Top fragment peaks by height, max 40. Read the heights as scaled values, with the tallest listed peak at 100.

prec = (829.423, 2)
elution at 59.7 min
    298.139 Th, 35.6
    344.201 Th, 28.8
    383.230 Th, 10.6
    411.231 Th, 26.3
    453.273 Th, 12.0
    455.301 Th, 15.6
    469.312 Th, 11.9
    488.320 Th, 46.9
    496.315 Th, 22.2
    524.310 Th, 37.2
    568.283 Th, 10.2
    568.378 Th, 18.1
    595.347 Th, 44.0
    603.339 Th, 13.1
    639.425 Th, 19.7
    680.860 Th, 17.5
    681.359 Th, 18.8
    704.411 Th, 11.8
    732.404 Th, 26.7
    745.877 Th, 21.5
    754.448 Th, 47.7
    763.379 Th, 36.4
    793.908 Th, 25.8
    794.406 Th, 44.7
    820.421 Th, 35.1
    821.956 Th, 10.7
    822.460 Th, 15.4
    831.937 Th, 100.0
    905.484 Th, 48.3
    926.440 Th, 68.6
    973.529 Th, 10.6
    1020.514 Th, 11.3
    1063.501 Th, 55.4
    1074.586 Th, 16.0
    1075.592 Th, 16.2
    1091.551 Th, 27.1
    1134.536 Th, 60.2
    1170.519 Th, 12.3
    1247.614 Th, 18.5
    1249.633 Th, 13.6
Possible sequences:
1. APELLAHYC(cam)DSLLR (prob. 99%)
Modifications: carbamidomethylation on C9; Elemental formula: C73H116N20O22S; Calculated mass: 1656.8294 Da; Explained intensity: 61%; Bond coverage: 9 of 13; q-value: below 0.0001; Measured neutral mass: 1656.831 Da; Order not fixed by the main ion series: P2-E3, S11-R14
Ion assignments: 488.320 is y4 | 603.339 is y5 | 763.379 is y6 | 926.440 is y7 | 1063.501 is y8 | 1134.536 is y9 | 1247.614 is y10 | 680.860 is y11(2+) | 793.908 is y13(2+) | 298.139 is b3 | 411.231 is b4 | 524.310 is b5 | 595.347 is b6 | 732.404 is b7 | 1170.519 is b10 | 383.230 is a4 | 496.315 is a5 | 704.411 is a7 | 820.421 is prec-H2O(2+) | 453.273 is internal-PELL | 681.359 is y11(2+) 13C | 794.406 is y13(2+) 13C

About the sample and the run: The sample was obtained from Adineta vaga. Conditions of this sample: material: whole animal soluble protein extract. The peptides result from digestion with trypsin. The mass spectrometer used for acquisition was timsTOF Pro.